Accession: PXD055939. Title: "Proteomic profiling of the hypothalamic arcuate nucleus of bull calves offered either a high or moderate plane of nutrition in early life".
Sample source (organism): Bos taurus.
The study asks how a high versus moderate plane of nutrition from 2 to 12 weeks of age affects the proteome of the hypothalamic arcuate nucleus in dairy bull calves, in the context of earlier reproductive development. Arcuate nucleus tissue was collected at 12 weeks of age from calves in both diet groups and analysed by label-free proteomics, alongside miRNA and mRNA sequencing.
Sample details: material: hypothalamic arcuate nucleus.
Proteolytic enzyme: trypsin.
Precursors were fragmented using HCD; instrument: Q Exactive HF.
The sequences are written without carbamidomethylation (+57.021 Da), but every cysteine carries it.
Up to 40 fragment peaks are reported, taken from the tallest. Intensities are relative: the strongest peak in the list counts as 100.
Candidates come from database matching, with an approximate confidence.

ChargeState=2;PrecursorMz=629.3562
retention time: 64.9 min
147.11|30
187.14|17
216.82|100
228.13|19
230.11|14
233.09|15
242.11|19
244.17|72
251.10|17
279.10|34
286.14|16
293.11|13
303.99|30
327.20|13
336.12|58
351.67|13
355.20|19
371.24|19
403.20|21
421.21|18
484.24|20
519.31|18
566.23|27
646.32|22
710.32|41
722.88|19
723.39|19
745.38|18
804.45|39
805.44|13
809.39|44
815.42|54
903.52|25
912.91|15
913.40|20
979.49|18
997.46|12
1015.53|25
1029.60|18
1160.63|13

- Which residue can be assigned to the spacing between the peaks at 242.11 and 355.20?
  Gap 113.09: leucine or isoleucine (L/I), residue mass 113.08.

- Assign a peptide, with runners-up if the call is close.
  PGSLVAVDTLTGK
Estimated confidence: 0.99
Lower-ranked matches: none

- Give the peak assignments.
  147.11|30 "y1"
187.14|17 "none"
216.82|100 "none"
228.13|19 "none"
230.11|14 "none"
233.09|15 "none"
242.11|19 "b3"
244.17|72 "none"
251.10|17 "none"
279.10|34 "none"
286.14|16 "none"
293.11|13 "none"
303.99|30 "none"
327.20|13 "a4"
336.12|58 "none"
351.67|13 "none"
355.20|19 "b4"
371.24|19 "none"
403.20|21 "none"
421.21|18 "none"
484.24|20 "none"
519.31|18 "y5"
566.23|27 "none"
646.32|22 "none"
710.32|41 "none"
722.88|19 "none"
723.39|19 "none"
745.38|18 "none"
804.45|39 "y8"
805.44|13 "none"
809.39|44 "none"
815.42|54 "none"
903.52|25 "y9"
912.91|15 "none"
913.40|20 "none"
979.49|18 "none"
997.46|12 "none"
1015.53|25 "none"
1029.60|18 "none"
1160.63|13 "none"

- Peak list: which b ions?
  b3 and b4.

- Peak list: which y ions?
  y1, y5, y8 and y9.

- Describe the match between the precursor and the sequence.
  Since the calculated m/z is 629.3561, the error works out to +0.2 ppm.